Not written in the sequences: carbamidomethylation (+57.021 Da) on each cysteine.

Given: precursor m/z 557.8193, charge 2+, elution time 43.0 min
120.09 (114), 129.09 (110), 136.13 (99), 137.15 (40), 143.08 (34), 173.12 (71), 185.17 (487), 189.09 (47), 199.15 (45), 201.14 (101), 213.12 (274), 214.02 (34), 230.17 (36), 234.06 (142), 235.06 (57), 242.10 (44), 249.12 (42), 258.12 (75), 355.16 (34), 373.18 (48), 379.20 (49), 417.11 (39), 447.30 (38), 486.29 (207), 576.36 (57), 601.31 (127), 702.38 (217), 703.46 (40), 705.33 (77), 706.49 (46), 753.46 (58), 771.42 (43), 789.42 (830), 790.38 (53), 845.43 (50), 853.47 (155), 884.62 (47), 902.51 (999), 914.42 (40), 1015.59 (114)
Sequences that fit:
* VLISTDLTSR(+10) (confidence 0.99)
PTMs: a heavy SILAC label on R10 | Cleavages seen: 7 of 9 | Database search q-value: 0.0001 | Protein match: Probable ATP-dependent RNA helicase DDX20 (DDX20, Q9UHI6) | Protein positions: 362-371 | Taxon: Homo sapiens | Neutral mass: 1113.624 Da | Order taken from the database: T8-R10
Ions assigned: 373.18 y3, 486.29 y4, 601.31 y5, 702.38 y6, 789.42 y7, 902.51 y8, 1015.59 y9, 213.12 b2, 355.16 y3-H2O, 771.42 y7-H2O, 884.62 y8-H2O, 185.17 y1 or a2, 703.46 y6 iso1, 790.38 y7 iso1

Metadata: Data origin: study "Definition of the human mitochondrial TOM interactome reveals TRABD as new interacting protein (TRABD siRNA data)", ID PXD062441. The sample analysed here came from Homo sapiens. Recorded for this sample: strain: HEK293 Flp-In T-REx; material: whole cell lysate; medium: SILAC DMEM high glucose with 10% dialyzed FBS; time: 72 h after siRNA transfection; silac mix: TRABD siRNA versus non-targeting siRNA. Protein cleavage by trypsin. Mass spectrometer: Orbitrap Ascend. Fragmentation method: HCD. MS2 resolution: low (0.5 m/z tolerance).